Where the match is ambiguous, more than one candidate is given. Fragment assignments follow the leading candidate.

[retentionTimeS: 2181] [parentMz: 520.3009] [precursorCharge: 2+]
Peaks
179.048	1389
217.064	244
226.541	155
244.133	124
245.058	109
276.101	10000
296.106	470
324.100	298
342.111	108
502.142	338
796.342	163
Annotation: none
Putative peptide: VIHGEPLFK [about even]
Measured neutral mass: 1038.587 Da

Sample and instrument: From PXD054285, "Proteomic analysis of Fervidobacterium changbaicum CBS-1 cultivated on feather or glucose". The sample is from Fervidobacterium changbaicum. Sample conditions: strain: CBS-1; genome: CP026721. Enzyme used for proteolysis: trypsin. Acquisition was done on Orbitrap Exploris 480.